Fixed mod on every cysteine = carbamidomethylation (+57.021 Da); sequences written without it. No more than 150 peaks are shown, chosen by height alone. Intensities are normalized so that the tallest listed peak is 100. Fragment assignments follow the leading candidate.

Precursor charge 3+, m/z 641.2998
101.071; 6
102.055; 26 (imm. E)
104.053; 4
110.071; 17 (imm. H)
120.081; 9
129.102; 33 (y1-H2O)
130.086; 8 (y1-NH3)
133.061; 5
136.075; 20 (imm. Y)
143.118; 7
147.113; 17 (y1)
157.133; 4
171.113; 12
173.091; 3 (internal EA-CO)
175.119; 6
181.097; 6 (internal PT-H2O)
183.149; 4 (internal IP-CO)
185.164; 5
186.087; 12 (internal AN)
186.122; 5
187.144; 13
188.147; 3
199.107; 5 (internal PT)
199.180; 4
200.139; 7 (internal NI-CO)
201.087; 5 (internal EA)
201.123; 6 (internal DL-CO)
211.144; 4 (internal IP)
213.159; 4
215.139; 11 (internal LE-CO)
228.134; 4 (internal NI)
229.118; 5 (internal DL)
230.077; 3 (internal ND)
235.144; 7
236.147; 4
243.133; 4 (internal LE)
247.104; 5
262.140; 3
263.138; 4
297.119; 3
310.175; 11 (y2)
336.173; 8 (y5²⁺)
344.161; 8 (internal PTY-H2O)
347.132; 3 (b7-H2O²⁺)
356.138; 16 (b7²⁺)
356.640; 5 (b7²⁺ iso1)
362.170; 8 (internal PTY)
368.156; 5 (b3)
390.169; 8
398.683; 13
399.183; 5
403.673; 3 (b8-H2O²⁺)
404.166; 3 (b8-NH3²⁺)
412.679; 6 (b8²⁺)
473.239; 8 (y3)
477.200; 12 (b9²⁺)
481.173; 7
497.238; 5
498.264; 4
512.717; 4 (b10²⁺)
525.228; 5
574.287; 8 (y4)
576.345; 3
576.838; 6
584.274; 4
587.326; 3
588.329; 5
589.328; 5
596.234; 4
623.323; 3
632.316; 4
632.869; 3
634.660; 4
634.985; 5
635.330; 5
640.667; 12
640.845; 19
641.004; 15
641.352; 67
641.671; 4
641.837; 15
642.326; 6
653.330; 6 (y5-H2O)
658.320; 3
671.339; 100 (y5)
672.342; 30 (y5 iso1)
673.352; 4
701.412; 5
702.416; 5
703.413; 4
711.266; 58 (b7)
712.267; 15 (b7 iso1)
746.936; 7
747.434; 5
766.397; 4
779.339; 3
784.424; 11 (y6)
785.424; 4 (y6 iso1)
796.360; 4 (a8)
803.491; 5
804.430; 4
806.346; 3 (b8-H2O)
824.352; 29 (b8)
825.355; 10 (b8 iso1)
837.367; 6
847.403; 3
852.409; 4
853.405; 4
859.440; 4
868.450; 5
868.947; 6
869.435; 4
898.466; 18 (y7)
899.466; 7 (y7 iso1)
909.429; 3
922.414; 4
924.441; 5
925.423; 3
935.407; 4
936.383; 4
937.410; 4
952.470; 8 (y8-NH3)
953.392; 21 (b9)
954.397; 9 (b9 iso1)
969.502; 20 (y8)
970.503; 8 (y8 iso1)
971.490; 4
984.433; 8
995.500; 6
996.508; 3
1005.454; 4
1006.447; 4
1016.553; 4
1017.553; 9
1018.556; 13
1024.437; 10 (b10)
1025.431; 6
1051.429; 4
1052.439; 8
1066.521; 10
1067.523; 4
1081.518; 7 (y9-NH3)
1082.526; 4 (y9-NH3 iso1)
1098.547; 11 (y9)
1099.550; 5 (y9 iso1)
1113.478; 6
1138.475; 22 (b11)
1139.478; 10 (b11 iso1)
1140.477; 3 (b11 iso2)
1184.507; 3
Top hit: TEHGGNDLEANIPTYYK
ID confidence: 0.99
Molecular formula: C84H124N22O30
Calculated mass: 1920.8854 Da
Error: -4.1 ppm
Matched intensity: 57%
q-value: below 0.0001
Measured neutral mass: 1920.878 Da
Order not shown by the fragments: T1-H3, G4-D7
Probably co-isolated: VAEFDDALM[Oxidation]EK, charge 2, m/z 642.29; its peaks: b2 171.113, y7 837.367, y8 984.433, y9 1113.478, y10 1184.507

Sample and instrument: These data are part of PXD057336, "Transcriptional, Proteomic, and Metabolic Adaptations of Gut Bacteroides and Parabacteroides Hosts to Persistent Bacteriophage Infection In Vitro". The proteins had been digested by trypsin. Acquisition details: instrument Orbitrap Exploris 480, fragmentation HCD.